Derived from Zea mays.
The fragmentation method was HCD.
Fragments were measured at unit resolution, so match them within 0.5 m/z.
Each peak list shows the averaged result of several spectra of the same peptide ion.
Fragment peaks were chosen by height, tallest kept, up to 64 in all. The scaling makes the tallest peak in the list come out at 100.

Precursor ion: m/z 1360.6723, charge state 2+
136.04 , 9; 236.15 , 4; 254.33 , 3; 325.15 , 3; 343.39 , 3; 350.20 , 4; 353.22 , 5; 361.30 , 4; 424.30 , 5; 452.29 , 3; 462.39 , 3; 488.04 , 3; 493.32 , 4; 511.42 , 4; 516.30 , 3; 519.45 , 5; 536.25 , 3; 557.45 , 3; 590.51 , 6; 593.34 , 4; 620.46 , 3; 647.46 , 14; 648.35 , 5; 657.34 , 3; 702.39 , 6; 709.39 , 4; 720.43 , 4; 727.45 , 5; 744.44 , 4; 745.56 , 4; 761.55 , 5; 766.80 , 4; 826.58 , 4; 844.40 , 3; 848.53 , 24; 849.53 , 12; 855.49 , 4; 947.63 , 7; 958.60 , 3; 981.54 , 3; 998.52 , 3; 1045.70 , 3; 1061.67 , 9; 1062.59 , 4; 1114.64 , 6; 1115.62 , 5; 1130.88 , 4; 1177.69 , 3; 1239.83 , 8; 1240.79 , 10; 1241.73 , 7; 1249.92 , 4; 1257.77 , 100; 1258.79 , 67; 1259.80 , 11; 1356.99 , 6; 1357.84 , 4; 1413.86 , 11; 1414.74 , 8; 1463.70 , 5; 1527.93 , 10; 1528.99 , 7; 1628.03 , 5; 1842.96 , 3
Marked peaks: {"1257.77": "y13", "1258.79": "y13 iso1", "848.53": "y9", "647.46": "y7", "849.53": "y9 iso1", "1413.86": "y15", "1527.93": "y16", "1240.79": "y13-NH3", "1061.67": "y11", "136.04": "imm(Y)", "1239.83": "y13-H2O", "1414.74": "y15 iso1", "1528.99": "y16 iso1", "1241.73": "y13-NH3 iso1", "947.63": "y10", "1356.99": "y14", "590.51": "y6", "702.39": "b7-H2O", "519.45": "y5", "648.35": "y7 iso1", "761.55": "y8", "1463.70": "b15", "720.43": "b7", "744.44": "y8-NH3", "593.34": "a6", "361.30": "y3", "1062.59": "y11 iso1", "1357.84": "y14 iso1", "350.20": "b3", "462.39": "y4", "343.39": "y3-H2O", "1842.96": "y19", "516.30": "b5-H2O"}
Rank 1: ADYPSSVGTSEVNGVPVNVSNGAGTTLK 0.99
Modified residues: none
Molecular formula: C115H186N32O44
Bond coverage: 16 of 27
Order not shown by the fragments: A1-Y3, P4-V7, G8-T9, S10-V12, P16-V17, T26-K28